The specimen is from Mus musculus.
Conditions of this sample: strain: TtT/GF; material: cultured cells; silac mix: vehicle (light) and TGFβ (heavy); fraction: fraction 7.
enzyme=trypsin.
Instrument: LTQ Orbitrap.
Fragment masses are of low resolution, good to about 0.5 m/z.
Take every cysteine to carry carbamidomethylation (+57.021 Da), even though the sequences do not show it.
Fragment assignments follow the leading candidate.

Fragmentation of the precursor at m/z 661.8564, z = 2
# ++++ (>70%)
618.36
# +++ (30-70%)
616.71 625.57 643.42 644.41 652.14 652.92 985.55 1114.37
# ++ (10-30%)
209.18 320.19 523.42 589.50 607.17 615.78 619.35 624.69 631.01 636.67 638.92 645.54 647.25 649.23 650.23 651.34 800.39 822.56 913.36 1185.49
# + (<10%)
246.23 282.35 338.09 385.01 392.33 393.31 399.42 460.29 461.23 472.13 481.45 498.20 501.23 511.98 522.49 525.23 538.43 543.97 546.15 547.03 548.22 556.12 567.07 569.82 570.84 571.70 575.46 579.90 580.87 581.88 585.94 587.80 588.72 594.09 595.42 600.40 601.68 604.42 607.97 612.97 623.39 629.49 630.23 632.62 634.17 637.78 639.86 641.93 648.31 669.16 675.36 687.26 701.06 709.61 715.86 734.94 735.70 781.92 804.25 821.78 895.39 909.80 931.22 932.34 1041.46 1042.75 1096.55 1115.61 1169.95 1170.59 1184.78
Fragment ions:
209.18,b2
320.19,b3-H2O
338.09,b3
501.23,b4
523.42,y4
652.92,precursor-H2O++
669.16,b6-H2O
687.26,b6
800.39,b7
822.56,y7
895.39,b8-H2O
913.36,b8
985.55,y8
1041.46,b9
1096.55,y9-H2O
1114.37,y9
1170.59,b10
1185.49,y10
Proposed peptide: HAEYSVILQEK[+6.0201] - high, 99%
Mods: a heavy SILAC label on K11
Molecular formula: C53[13C]6H93N15O19
Theoretical neutral mass: 1321.6973 Da
Error: +0.7 ppm
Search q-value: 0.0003
Observed mass: 1321.698 Da
Order not fixed by the main ion series: S5-V6